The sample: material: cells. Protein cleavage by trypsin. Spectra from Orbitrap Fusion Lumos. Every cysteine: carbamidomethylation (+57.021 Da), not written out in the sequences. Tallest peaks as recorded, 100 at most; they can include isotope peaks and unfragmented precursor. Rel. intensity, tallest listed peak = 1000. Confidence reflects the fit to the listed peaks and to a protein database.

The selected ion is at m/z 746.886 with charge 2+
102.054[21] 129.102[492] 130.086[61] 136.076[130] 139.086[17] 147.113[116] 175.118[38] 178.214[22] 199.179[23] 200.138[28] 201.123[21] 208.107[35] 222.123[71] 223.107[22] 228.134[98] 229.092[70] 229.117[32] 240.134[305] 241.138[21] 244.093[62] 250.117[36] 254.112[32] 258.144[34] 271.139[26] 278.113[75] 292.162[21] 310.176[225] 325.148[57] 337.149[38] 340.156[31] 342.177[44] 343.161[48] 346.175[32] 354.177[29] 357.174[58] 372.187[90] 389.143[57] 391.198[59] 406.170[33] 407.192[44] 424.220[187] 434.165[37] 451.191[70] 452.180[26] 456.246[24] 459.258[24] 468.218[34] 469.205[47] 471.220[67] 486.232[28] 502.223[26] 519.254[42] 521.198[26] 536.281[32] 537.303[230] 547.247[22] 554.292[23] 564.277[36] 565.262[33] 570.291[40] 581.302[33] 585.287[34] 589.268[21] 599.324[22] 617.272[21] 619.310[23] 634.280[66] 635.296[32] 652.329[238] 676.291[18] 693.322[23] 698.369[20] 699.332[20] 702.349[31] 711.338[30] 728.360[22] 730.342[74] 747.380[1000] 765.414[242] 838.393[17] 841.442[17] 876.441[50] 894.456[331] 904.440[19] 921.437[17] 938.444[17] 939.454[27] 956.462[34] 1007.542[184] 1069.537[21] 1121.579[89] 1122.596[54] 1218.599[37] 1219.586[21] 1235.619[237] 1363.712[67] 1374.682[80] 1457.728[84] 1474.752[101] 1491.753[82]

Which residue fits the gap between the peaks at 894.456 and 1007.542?
For a gap of 113.086, the match is leucine or isoleucine (L/I), with residue mass 113.084.

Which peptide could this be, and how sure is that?
EKNNLEIDLNYK (0.99)

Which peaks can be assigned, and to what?
- a1+, 102.05
- y1-H2O+, 129.10
- y1-NH3+, 130.09
- immonium Y, 136.08
- y1+, 147.11
- internal NL-CO, 200.14
- internal ID-CO, 201.12
- internal NL, 228.13
- internal NN, 229.09
- internal ID, 229.12
- b2-H2O+, 240.13
- b2-H2O+ M+1, 241.14
- internal NY-CO, 250.12
- b2+, 258.14
- internal NY, 278.11
- y2+, 310.18
- internal NNL, 342.18
- internal DLN, 343.16
- b3-H2O+, 354.18
- internal NLE, 357.17
- b3+, 372.19
- internal LNY, 391.20
- y3-NH3+, 407.19
- y3+, 424.22
- internal IDLN, 456.25
- b4-H2O+, 468.22
- b4-NH3+, 469.21
- internal NNLE, 471.22
- b4+, 486.23
- y4+, 537.30
- b5-H2O+, 581.30
- b5+, 599.32
- y5-NH3+, 635.30
- y5+, 652.33
- b6-NH3+, 711.34
- b6+, 728.36
- y6+, 765.41
- b7+, 841.44
- y7-H2O+, 876.44
- y7+, 894.46
- b8-H2O+, 938.44
- b8-NH3+, 939.45
- b8+, 956.46
- y8+, 1007.54
- b9+, 1069.54
- y9+, 1121.58
- y10-NH3+, 1218.60
- y10+, 1235.62
- y11+, 1363.71

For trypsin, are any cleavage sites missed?
The sequence shows 1: after K2.

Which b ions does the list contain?
b2, b3, b4, b5, b6, b7, b8 and b9.

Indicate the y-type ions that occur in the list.
y1, y2, y3, y4, y5, y6, y7, y8, y9, y10 and y11.